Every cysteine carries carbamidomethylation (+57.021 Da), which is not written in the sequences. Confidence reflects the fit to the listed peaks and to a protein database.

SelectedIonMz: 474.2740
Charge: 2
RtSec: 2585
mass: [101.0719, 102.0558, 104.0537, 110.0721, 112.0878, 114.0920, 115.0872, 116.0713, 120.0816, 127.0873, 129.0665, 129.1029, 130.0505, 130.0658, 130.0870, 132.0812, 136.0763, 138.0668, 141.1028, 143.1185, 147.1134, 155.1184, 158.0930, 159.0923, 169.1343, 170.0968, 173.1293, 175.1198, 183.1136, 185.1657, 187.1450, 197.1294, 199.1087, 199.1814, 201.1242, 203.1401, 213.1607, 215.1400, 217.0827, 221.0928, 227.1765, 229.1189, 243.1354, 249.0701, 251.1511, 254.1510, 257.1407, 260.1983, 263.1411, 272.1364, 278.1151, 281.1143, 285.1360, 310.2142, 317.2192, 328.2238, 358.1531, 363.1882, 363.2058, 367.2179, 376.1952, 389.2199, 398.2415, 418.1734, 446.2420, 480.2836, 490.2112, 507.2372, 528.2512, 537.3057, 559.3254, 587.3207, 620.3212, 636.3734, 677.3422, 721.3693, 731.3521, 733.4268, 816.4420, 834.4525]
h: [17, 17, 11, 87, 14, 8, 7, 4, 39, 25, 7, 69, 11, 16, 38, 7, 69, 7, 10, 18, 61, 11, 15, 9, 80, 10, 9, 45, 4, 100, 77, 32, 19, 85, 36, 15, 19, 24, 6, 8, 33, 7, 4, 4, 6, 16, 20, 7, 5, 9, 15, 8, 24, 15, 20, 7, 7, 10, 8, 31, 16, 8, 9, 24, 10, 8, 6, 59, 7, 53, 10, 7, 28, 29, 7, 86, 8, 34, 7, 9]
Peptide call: LLTIMSNR
Estimated probability: 99%
Lower-ranked matches: none found
Modifications: none
Elemental formula: C40H74N12O12S
Monoisotopic mass: 946.5270 Da
Backbone bonds with an ion: 6 of 7
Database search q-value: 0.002
Protein: Vitamin D-binding protein (GC, F6T0P6)
Species: Equus caballus
Peptide ends: one end was not made by the enzyme
Interpreted peaks: {"721.3693": "y6", "199.1814": "a2", "507.2372": "y4", "175.1198": "y1", "227.1765": "b2", "620.3212": "y5", "376.1952": "y3", "158.0930": "y1-NH3", "310.2142": "b3-H2O", "112.0878": "Imm-R-NH3", "104.0537": "Imm-M", "834.4525": "y7", "272.1364": "y2-NH3", "816.4420": "y7-H2O", "328.2238": "b3", "490.2112": "y4-NH3"}

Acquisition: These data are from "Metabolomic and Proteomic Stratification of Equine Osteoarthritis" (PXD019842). The sample under study is from Equus caballus. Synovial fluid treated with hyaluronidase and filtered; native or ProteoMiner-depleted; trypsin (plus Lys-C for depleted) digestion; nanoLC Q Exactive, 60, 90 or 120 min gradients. Recorded for this sample: material: synovial fluid; extract: ProteoMiner depleted. The proteins had been digested by trypsin. Instrument used: Q Exactive.